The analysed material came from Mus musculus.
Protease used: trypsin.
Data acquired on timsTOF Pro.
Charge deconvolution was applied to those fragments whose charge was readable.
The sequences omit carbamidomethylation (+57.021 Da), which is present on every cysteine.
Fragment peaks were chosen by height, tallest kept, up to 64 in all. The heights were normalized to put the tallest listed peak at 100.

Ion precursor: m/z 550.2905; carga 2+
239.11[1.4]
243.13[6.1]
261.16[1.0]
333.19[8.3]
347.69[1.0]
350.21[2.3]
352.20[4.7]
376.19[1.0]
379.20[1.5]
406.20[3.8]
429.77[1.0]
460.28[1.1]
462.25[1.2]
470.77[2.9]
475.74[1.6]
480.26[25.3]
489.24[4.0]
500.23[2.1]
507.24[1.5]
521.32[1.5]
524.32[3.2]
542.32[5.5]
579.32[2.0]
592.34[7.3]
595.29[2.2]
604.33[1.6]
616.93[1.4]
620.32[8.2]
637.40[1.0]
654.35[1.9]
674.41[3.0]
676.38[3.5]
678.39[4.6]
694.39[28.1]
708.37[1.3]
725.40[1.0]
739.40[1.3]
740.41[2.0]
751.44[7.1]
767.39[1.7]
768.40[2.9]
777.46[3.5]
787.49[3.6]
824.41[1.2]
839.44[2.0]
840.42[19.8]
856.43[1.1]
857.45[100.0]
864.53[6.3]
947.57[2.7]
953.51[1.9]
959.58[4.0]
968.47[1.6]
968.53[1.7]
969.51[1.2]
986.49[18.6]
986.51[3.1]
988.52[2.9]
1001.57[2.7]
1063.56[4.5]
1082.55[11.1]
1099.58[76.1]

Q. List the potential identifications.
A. LEYK[+86.0368]FGTR
ID confidence: probable, 90%

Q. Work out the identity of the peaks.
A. {"b2": 243.13, "y3": 333.19, "y5++": 347.69, "b3": 406.20, "y4-H2O": 462.25, "y4": 480.26, "a4": 592.34, "b4": 620.32, "y5-H2O": 676.38, "y5": 694.39, "a5": 739.40, "b5": 767.39, "b6": 824.41, "y6-H2O": 839.44, "y6-NH3": 840.42, "y6": 857.45, "y7-H2O": 968.47, "y7": 986.49, "parent": 1099.58}

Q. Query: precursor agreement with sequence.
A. Theory gives m/z 550.2928; the error is then -4.1 ppm.

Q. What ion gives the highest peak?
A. Assignment for m/z 857.45: y6, i.e. the last 6 residues (YKFGTR), charge 1+.